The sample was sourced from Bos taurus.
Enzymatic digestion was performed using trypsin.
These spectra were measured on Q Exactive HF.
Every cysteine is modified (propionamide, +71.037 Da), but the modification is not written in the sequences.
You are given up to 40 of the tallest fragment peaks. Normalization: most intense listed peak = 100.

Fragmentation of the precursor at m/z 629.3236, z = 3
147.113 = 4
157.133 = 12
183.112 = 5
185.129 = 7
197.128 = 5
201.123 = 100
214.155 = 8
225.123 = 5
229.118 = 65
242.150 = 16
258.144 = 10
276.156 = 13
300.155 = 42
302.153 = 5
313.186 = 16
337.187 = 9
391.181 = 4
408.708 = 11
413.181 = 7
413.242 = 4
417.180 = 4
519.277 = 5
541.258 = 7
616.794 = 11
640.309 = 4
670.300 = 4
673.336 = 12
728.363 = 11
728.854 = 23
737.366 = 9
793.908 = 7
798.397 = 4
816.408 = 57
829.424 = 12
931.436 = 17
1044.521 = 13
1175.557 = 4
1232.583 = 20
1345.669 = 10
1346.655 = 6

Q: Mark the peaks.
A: 147.11 is y1 +K; 276.16 is y2 +E; 391.18 is y3 +D; 519.28 is y4 +K; 816.41 is y7 +PAE; 408.71 is y7²⁺; 931.44 is y8 +D; 1044.52 is y9 +L; 1175.56 is y10 +M; 1232.58 is y11 +G; 616.79 is y11²⁺; 1345.67 is y12 +L; 673.34 is y12²⁺; 737.37 is y13²⁺ +Q; 793.91 is y14²⁺ +I; 829.42 is y15²⁺ +A; 229.12 is b2 +DL; 300.16 is b3 +A; 413.24 is b4 +I; 258.14 is y2-H2O; 798.40 is y7-H2O; 728.36 is y13-H2O²⁺; 728.85 is y13-NH3²⁺; 201.12 is a2; 157.13 is internal LA-CO; 185.13 is internal LA; 214.16 is internal IQ-CO; 242.15 is internal IQ; 302.15 is internal LGM; 313.19 is internal AIQ; 417.18 is internal GMLD; 541.26 is internal PAEKD; 670.30 is internal PAEKDE

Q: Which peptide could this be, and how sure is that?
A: DLAIQLGMLDPAEKDEK
Match confidence: high, 99%

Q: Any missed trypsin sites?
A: 1 left uncut: after K14.

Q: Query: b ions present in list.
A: b2, b3 and b4.

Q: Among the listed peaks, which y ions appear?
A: y1, y2, y3, y4, y7, y8, y9, y10, y11, y12, y13, y14 and y15.

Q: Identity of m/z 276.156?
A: m/z 276.156 corresponds to y2, i.e. the last 2 residues (EK), charge 1+.